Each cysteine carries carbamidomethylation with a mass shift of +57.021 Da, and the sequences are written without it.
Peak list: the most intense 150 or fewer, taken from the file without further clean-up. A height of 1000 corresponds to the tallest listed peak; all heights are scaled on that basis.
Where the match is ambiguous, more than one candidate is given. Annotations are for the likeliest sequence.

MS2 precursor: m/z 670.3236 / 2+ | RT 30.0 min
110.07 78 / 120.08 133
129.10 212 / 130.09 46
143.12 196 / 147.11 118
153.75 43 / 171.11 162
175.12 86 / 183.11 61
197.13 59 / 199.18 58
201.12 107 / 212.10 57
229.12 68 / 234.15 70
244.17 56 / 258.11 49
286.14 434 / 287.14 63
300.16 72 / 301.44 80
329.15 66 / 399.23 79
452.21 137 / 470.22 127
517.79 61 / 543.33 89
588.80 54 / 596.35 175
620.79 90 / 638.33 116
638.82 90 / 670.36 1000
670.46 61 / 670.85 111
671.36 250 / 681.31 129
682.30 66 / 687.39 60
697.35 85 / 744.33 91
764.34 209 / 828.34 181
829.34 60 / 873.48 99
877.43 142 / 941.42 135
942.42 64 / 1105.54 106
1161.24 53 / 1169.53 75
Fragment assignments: 110.07 -> immonium H; 129.10 -> y1-H2O; 130.09 -> y1-NH3; 143.12 -> a2; 147.11 -> y1; 171.11 -> b2; 234.15 -> y2; 286.14 -> b3; 287.14 -> b3 isotope; 300.16 -> internal ADL; 399.23 -> b4; 620.79 -> y10 2+; 638.33 -> p-CH4SO 2+; 681.31 -> y5; 682.30 -> y5 isotope; 764.34 -> y6-CH4SO; 828.34 -> y6; 829.34 -> y6 isotope; 877.43 -> y7-CH4SO; 941.42 -> y7; 942.42 -> y7 isotope; 1105.54 -> y9-CH4SO; 1169.53 -> y9
Peptide call: VADLLM[Oxidation]YM[Oxidation]HSK
Match probability: 99%
Other possibilities: none close
Modified residues: oxidation on M6 and oxidation on M8; Monoisotopic mass: 1338.6312 Da; Error: +1.1 ppm; Intensity explained: 46%; Source protein: Glyceraldehyde-3-phosphate dehydrogenase 2 (gapdh-2, Q5MJ86); Residues: 324-334

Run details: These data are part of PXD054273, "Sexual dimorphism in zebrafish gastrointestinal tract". This sample is of Danio rerio origin. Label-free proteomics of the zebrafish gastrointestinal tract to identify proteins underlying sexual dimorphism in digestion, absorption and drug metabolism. Proteins were proteolysed with trypsin. Spectra from Q Exactive HF, fragmentation method HCD.